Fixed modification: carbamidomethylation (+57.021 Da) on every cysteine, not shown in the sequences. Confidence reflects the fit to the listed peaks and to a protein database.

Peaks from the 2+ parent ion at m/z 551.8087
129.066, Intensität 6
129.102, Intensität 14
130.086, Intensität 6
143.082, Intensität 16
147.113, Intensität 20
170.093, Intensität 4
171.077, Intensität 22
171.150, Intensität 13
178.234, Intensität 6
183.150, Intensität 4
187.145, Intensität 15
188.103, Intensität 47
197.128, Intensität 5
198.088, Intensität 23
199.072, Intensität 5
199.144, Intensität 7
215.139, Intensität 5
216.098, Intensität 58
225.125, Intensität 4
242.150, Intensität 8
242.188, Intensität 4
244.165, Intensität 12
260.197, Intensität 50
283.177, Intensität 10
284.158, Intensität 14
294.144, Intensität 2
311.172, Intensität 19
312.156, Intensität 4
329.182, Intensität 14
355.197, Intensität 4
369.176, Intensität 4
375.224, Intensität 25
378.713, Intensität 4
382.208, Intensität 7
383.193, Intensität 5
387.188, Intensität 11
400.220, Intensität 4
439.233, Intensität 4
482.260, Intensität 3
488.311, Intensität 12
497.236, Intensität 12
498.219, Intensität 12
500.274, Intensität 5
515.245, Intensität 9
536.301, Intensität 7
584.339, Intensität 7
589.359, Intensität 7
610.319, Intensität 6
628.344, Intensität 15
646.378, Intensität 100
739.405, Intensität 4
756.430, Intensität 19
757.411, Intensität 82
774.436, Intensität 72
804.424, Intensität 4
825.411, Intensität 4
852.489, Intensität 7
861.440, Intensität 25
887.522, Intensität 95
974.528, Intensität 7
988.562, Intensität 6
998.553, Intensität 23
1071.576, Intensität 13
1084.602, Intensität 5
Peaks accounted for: 129.102: y1-H2O, 130.086: y1-NH3, 147.113: y1, 187.145: TL-CO internal, 188.103: a2, 197.128: TL-H2O internal, 198.088: b2-H2O, 199.072: b2-NH3, 215.139: TL internal, 216.098: b2, 242.150: LQ internal, 242.188: y2-H2O, 260.197: y2, 311.172: b3-H2O, 312.156: b3-NH3, 329.182: b3, 375.224: y3, 378.713: y7-H2O 2+, 387.188: GTID internal, 400.220: TLQG internal, 439.233: b4-H2O, 488.311: y4, 497.236: b5-NH3, 589.359: y5, 646.378: y6, 756.430: y7-H2O, 757.411: y7-NH3, 774.436: y7, 825.411: b8-H2O, 887.522: y8, 988.562: y9
Best candidate: NTLQGTIDLK - 0.99
Molecular formula: C47H83N13O17
Calculated mass: 1101.6030 Da
Precursor error: -0.1 ppm
Bond coverage: 9 of 9
Measured neutral mass: 1101.603 Da
Termini: one end was not made by the enzyme
Order taken from the database: none

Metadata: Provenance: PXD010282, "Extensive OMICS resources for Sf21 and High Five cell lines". Species listed for the study: Spodoptera frugiperda and Trichoplusia ni. Digestion enzyme: trypsin. Where isotope peaks gave a fragment's charge, it was converted to its singly charged m/z.